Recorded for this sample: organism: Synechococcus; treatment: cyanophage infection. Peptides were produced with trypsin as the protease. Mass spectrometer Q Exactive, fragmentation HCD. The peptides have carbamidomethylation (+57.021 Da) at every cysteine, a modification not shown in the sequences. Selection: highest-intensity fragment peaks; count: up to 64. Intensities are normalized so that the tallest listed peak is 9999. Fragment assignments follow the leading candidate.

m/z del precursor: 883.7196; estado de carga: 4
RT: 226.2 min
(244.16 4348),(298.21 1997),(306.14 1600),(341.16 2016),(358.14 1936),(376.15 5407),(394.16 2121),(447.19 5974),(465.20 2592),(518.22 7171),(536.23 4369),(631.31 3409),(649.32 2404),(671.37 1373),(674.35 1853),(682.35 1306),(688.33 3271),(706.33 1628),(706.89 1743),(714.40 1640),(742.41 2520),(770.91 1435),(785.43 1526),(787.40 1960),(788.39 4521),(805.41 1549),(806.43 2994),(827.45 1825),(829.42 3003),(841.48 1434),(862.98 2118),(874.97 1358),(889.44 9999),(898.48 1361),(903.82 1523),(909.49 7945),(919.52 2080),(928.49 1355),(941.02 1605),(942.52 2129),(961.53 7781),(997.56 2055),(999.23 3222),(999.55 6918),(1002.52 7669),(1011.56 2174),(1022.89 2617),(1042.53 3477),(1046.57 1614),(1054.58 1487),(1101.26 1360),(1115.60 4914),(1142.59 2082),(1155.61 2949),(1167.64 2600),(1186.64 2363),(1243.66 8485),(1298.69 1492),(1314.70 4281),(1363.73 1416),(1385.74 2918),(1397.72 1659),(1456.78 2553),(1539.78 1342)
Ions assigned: {"244.16": "y2", "674.35": "y6", "788.39": "y7", "889.44": "y8", "1002.52": "y9", "1115.60": "y10", "1186.64": "y11", "1243.66": "y12", "1314.70": "y13", "1385.74": "y14", "1456.78": "y15", "1363.73": "y28++", "909.49": "y28+++", "942.52": "y29+++", "961.53": "y30+++", "1022.89": "y32+++", "1046.57": "y33+++", "394.16": "b3", "465.20": "b4", "536.23": "b5", "649.32": "b6", "706.33": "b7", "805.41": "b8", "376.15": "b3-H2O", "447.19": "b4-H2O", "518.22": "b5-H2O", "631.31": "b6-H2O", "688.33": "b7-H2O", "787.40": "b8-H2O", "1042.53": "b11-H2O", "298.21": "int. ALI", "306.14": "int. YAA"}
Rank 1: ETYAALGVPTGSASRAVAIMKAAAGALITNTNSQPK selected as M+1
Match confidence: probable
Lower-ranked matches: ETYAALGVPTGSASR[Deamidated]AVAIMKAAAGALITNTNSQPK - outside chance
A deamidated peptide is hard to tell from a heavier isotope of the unmodified one.
Mods: none
Chemical formula: C152H256N44O50S
Theoretical neutral mass: 3529.8563 Da
Explained intensity: 66%
Bonds covered: 17 of 35
Neutral mass: 3530.849 Da (M+1 peak)